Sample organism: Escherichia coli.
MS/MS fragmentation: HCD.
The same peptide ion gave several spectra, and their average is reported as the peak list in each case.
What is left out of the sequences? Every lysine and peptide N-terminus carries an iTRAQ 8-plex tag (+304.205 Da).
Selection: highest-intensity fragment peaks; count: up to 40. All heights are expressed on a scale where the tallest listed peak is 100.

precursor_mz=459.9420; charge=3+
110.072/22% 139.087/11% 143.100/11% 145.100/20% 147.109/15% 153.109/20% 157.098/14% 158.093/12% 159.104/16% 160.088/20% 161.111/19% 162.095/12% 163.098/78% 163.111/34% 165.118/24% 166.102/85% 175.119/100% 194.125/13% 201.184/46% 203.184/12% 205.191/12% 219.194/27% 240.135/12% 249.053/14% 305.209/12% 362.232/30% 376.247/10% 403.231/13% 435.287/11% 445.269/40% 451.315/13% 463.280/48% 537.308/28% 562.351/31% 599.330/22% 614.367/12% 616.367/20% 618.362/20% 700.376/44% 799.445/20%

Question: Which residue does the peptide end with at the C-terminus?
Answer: Arginine, symbol R.

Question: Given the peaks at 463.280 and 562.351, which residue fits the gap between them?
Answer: Gap 99.071: valine (V), residue mass 99.068.

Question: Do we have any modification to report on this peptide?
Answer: The answer is no.

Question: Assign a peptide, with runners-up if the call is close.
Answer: GTVVTGRVER
Confidence: 0.99

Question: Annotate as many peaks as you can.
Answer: y1 at 175.119, b2 at 463.280, y6-17 at 700.376, b2-18 at 445.269, b3 at 562.351, b1 at 362.232, y5-17 at 599.330, y7-17 at 799.445, y5 at 616.367, y3 at 403.231, y1-17 at 158.093, tag ion at 305.209, a2 at 435.287

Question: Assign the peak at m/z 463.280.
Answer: What appears at m/z 463.280 is b2, namely the first 2 residues (GT), charge 1+.

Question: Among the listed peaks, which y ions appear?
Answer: y1, y3 and y5.

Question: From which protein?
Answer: Elongation factor Tu 2 (tufB, P0CE48), residues 225 to 234; number of other genes with the same peptide: 1.